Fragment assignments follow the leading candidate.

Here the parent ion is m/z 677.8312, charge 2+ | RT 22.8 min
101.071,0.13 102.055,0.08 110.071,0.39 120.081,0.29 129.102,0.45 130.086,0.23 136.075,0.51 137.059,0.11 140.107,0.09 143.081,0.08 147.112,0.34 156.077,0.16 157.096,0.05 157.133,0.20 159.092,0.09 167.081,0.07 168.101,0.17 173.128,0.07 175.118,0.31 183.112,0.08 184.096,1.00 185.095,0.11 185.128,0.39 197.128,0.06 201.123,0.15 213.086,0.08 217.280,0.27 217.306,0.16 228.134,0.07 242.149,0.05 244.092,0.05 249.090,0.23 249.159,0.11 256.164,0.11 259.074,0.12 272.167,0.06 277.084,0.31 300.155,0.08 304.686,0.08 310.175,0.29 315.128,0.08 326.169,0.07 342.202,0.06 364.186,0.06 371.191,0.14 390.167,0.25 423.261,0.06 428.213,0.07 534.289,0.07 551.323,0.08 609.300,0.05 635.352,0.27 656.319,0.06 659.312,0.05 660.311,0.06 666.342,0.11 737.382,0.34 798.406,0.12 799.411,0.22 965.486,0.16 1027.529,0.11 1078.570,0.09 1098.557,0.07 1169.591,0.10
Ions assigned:
147.11 → y1
310.18 → y2
423.26 → y3
551.32 → y4
666.34 → y5
737.38 → y6
965.49 → y7
1078.57 → y8
277.08 → b2
390.17 → b3
129.10 → y1-H2O
130.09 → y1-NH3
534.29 → y4-NH3
213.09 → b2-CH4SO
259.07 → b2-H2O
326.17 → b3-CH4SO
249.09 → a2
315.13 → int ADQ
428.21 → int ADQL
101.07 → imm Q
102.06 → imm E
136.08 → imm Y
Candidates:
#1 M[Oxidation]ELK[Succinyl]ADQLYK [near certain]
Formula: C59H95N13O21S
Monoisotopic mass: 1353.6486 Da
Error: -0.6 ppm
Intensity explained: 40%
Bond coverage: 8 of 9
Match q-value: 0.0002
Residues the ladder does not order: M1-E2

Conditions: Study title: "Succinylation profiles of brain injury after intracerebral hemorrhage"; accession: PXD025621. Sample from Mus musculus. Sample details: strain: C57BL/6; material: brain tissue; treatment: sham (saline injection); time: 3 days after surgery; extract: succinyllysine-enriched peptides. enzyme=trypsin. The peptide ions were fragmented by HCD; the mass spectrometer was Q Exactive HF.